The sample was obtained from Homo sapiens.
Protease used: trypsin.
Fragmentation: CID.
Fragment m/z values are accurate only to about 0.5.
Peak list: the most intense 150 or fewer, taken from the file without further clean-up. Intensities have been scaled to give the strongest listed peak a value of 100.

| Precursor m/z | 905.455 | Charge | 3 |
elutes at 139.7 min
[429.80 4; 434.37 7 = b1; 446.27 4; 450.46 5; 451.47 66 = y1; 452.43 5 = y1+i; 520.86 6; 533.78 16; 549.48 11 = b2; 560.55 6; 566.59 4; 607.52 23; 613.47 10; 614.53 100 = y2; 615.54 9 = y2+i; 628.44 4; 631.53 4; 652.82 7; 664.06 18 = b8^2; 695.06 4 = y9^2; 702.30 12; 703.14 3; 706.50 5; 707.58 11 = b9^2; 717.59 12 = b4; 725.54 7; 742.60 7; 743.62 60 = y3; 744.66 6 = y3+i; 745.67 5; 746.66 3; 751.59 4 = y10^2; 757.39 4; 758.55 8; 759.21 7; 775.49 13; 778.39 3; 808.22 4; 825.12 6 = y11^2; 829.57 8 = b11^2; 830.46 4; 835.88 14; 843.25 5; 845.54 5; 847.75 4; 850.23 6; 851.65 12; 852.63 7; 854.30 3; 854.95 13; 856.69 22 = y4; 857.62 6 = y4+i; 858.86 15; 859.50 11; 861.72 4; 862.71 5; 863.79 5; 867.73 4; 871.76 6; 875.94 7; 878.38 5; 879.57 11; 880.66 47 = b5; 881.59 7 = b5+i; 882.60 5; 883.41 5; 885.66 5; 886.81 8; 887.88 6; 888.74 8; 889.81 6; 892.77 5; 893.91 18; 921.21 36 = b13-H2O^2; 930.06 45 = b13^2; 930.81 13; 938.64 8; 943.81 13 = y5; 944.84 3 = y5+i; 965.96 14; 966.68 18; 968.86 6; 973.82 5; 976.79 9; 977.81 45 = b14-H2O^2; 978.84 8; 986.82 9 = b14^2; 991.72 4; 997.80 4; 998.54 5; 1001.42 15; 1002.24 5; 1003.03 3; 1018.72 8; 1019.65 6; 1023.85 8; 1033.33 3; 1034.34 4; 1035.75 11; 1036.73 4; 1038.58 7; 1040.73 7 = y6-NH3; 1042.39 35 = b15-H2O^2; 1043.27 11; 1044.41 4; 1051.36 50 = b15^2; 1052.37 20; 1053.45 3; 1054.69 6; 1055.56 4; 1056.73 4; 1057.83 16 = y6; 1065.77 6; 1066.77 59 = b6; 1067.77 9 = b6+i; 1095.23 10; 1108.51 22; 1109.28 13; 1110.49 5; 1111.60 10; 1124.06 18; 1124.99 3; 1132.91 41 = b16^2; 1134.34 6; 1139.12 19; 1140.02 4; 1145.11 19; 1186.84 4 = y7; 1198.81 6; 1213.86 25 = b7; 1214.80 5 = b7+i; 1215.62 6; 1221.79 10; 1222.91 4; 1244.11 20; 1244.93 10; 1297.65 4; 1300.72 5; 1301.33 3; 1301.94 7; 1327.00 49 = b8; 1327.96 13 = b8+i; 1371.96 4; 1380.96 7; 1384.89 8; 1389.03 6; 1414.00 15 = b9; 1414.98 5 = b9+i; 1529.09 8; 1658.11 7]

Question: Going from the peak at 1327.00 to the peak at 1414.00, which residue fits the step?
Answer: They sit 87.00 apart, and that matches serine (S) (residue mass 87.03).

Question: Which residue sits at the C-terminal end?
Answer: Lysine [K].

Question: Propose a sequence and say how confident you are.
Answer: (tmtpro)-EDPAYWFLSDENSLEYK(tmtpro) (99%)

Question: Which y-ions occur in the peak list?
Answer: y1, y2, y3, y4, y5, y6, y7, y9, y10 and y11.

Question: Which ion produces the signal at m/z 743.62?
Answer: m/z 743.62 = y3; the last 3 residues (EYK), charge 1+.

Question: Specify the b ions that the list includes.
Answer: b1, b2, b4, b5, b6, b7, b8, b9, b11, b13, b14, b15 and b16.